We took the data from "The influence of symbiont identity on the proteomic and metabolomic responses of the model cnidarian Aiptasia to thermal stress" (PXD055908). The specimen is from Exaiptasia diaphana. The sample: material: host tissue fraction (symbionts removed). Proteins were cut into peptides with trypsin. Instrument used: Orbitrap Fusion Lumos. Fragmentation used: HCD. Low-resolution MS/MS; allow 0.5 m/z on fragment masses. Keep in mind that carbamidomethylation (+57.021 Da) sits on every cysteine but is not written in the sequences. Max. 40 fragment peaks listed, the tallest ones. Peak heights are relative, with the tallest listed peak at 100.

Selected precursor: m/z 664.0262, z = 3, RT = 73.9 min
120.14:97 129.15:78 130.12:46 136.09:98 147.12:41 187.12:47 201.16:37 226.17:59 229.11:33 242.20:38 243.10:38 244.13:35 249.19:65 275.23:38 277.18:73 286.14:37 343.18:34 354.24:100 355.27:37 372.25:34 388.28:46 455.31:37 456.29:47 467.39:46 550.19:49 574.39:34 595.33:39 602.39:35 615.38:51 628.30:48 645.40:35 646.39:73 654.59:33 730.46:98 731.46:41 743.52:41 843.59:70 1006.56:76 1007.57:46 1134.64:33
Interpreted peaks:
  120.14 Imm-F
  129.15 y1-H2O
  136.09 Imm-Y
  147.12 y1
  249.19 a2
  275.23 y2
  277.18 b2
  372.25 b3-H2O or b6^2
  388.28 y3
  574.39 b9^2
  615.38 y5 or b5
  730.46 y6
  731.46 y6 M+1
  743.52 b6 or y12-H2O^2
  843.59 y7
  1006.56 y8
  1007.57 y8 M+1
  1134.64 y9
Interpretation: EFIPQQIQYLDNILQK
ID confidence: secure
Modified residues: none | Molecular formula: C92H144N22O27 | Matched intensity: 52% | Observed mass: 1989.057 Da | Order not shown by the fragments: E1-F2, I3-I7, D11-I13